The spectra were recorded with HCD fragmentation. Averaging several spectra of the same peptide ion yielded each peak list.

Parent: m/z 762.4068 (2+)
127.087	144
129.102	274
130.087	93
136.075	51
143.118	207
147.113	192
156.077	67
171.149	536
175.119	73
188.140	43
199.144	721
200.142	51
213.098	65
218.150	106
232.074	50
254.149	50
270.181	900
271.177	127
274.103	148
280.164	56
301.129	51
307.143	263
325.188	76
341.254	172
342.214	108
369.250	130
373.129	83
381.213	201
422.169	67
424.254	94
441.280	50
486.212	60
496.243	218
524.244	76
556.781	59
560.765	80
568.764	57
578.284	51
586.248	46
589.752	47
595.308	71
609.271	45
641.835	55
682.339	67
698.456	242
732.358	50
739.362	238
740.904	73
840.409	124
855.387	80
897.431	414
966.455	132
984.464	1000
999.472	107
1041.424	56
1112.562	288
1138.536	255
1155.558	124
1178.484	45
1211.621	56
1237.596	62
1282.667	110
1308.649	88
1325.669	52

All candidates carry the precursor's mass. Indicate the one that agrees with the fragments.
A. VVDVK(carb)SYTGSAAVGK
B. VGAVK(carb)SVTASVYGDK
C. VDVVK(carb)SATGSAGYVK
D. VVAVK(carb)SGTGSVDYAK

Pick D, VVAVK(carb)SGTGSVDYAK.

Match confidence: confident
Marked peaks: 129.102 = y1-H2O, 130.087 = y1-NH3, 136.075 = immonium Y, 147.113 = y1, 171.149 = a2, 199.144 = b2, 200.142 = y2-H2O, 218.150 = y2, 270.181 = b3, 271.177 = internal VK(carb), 341.254 = a4, 342.214 = internal AVK(carb), 369.250 = b4, 381.213 = y3, 441.280 = internal VAVK(carb), 496.243 = y4, 578.284 = y11(2+), 595.308 = y5, 682.339 = y6, 739.362 = y7, 840.409 = y8, 897.431 = y9, 966.455 = y10-H2O, 984.464 = y10, 1138.536 = y11-NH3, 1155.558 = y11, 1237.596 = y12-NH3, 1308.649 = y13-NH3, 1325.669 = y13